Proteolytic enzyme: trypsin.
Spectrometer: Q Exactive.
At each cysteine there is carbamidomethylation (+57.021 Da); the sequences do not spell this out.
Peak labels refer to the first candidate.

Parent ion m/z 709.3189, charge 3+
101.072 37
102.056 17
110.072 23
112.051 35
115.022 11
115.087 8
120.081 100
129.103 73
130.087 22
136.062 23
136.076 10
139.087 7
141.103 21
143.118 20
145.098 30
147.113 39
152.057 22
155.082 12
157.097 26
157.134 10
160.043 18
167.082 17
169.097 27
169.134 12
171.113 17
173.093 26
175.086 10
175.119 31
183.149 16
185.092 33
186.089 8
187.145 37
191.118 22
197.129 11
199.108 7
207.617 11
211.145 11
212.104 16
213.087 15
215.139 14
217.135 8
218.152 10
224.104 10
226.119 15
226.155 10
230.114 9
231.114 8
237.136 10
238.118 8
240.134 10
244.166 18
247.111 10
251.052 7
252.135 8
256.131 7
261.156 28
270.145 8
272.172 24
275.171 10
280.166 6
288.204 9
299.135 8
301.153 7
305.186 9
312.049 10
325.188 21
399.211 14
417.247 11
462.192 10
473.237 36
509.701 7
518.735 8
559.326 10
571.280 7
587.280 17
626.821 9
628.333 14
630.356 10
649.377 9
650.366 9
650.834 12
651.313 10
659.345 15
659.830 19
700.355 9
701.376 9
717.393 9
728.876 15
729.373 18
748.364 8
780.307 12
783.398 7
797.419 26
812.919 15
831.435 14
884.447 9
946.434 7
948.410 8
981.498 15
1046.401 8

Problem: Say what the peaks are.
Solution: 102.056 immonium E, 110.072 immonium H, 129.103 y1-H2O+, 130.087 y1-NH3+, 147.113 y1+, 187.145 a2+, 197.129 b2-H2O+, 215.139 b2+, 261.156 y2+, 325.188 internal-PLN, 399.211 y7++, 473.237 y4+, 587.280 y5+, 651.313 internal-PLNPDN, 659.345 y13-H3PO4++, 700.355 y6+, 780.307 b7-H3PO4+, 797.419 y7+, 884.447 y8+, 948.410 b9-H3PO4+, 981.498 y9+

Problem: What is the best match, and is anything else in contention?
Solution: {"TLEDDHS[Phospho]PAVPSPLNPDNK": "99%"}

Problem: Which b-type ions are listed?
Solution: b2.

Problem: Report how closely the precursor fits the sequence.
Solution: The error is -0.8 ppm relative to the theoretical m/z of 709.3194.